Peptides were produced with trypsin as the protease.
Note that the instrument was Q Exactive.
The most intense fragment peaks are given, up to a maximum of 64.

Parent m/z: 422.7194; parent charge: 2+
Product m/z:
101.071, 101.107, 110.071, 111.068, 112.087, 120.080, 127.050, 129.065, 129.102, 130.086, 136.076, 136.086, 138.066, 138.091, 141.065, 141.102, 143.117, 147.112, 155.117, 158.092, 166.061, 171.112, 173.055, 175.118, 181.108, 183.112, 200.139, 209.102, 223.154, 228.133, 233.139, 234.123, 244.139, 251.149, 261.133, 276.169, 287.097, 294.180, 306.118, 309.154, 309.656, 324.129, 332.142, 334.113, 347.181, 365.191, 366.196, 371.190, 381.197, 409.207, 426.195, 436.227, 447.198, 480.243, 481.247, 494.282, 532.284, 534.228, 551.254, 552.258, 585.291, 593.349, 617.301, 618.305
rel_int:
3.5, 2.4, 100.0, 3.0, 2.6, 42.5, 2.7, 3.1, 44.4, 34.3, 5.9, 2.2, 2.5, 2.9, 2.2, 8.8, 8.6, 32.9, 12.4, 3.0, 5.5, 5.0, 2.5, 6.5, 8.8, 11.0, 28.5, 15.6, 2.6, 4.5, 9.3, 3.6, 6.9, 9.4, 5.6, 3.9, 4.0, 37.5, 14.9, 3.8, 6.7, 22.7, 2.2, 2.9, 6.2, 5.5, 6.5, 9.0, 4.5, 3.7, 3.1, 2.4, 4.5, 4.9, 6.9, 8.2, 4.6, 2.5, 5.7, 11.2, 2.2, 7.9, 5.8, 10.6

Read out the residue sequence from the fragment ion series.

The precursor at m/z 422.7194 with charge 2+ has a neutral mass of 843.424 Da.

From the C-terminus, the y series, with water plus one proton (19.018) as its origin:
y1 147.112: +128.094 = K
y2 294.180: +147.068 = F
y3 409.207: +115.027 = D
y4 480.243: +71.036 = A
y5 617.301: +137.058 = H
From the last y ion up to MH+: 227.13 = a gap consistent with A + R, or L/I + N, or Q + V

b series (read from the N-terminus; start 1.007, a proton):
b2 228.133: +227.126 = a gap consistent with A + R, or L/I + N, or Q + V
b3 365.191: +137.058 = H
b4 436.227: +71.036 = A
b5 551.254: +115.027 = D
Interval from the last b ion to the full peptide (MH+ less H2O): 275.17 = a gap consistent with F + K

Putting the steps together: <gap 227.126>HADFK. This is not a full sequence.

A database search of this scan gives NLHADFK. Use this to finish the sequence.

227.126 = NL (calculated 227.127)
Its calculated mass is 843.424 Da, and the precursor gives 843.424.

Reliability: confident
Peak labels: [(101.107, "immonium K"), (110.071, "immonium H"), (120.080, "immonium F"), (129.102, "y1-18"), (130.086, "y1-17"), (147.112, "y1"), (181.108, "internal HA-28"), (200.139, "a2"), (209.102, "internal HA"), (223.154, "internal LH-28"), (228.133, "b2"), (251.149, "internal LH"), (276.169, "y2-18"), (294.180, "y2"), (309.154, "y5^2"), (324.129, "internal HAD"), (347.181, "b3-18"), (365.191, "b3"), (409.207, "y3"), (436.227, "b4"), (480.243, "y4"), (534.228, "b5-17"), (551.254, "b5"), (617.301, "y5")]